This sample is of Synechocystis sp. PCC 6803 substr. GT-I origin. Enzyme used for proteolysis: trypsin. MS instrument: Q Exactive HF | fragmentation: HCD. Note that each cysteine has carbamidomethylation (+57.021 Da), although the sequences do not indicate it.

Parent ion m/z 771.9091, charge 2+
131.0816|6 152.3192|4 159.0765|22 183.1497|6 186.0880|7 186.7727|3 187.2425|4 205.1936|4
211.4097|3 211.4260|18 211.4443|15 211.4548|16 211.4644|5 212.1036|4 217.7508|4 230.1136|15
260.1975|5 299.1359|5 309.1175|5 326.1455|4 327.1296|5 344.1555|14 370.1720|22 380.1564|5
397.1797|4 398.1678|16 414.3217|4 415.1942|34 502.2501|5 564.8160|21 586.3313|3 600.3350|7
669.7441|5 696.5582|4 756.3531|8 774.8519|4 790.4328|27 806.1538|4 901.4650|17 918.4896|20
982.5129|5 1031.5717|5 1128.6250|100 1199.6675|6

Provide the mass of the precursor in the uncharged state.
1541.804 Da, where the mass equals 2 times (m/z − 1.00728).

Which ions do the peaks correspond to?
a2 131.0816
b2 159.0765
int AN 186.0880
b3-H2O 212.1036
b3 230.1136
y2 260.1975
b4-H2O 326.1455
b4-NH3 327.1296
b4 344.1555
b5-H2O 397.1797
b5-NH3 398.1678
b5 415.1942
y11(2+) 564.8160
y12(2+) 600.3350
y8 790.4328
y9-NH3 901.4650
y9 918.4896
y10 1031.5717
y11 1128.6250
y12 1199.6675

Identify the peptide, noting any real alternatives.
SAANAPIQGSSADIIK, 0.99

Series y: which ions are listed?
y2, y8, y9, y10, y11 and y12.

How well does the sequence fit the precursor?
Calc. m/z 771.9097, error -0.8 ppm.

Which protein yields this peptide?
DNA polymerase I (polA, Q55971), residues 902 to 917.